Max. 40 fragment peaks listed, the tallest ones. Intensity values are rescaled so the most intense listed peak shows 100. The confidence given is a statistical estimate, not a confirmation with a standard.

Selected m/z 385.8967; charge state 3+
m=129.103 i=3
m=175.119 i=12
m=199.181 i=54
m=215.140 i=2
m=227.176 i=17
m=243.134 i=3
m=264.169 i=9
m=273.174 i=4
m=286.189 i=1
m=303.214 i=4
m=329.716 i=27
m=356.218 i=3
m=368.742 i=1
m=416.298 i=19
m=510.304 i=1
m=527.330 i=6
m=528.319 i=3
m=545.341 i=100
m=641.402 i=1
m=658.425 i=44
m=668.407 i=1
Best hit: EPSIALEKLR [85%]; else something unlisted [15%]
PTMs: none | Molecular formula: C51H90N14O16 | Calculated mass: 1154.6659 Da | Precursor error: +2.0 ppm | Matched intensity: 73% | Backbone bonds with an ion: 4 of 9 | Protein: TBC1 domain family member 13 (TBC1D13, Q9NVG8) | Order not fixed by the main ion series: E1-A5, K8-L9
Peak labels: y1 at 175.119, internal-LE-CO at 215.140, internal-LE at 243.134, y4-H2O^2 at 264.169, y4^2 at 273.174, y5^2 at 329.716, y3 at 416.298, y4-H2O at 527.330, y4-NH3 at 528.319, y4 at 545.341, y5-NH3 at 641.402, y5 at 658.425

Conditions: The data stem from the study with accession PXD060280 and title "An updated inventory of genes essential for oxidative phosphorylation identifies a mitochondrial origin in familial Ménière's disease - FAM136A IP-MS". Sample from Homo sapiens. Proteins were cut into peptides with trypsin. Mass spectrometer: Orbitrap Exploris 480. Fragmentation method: HCD.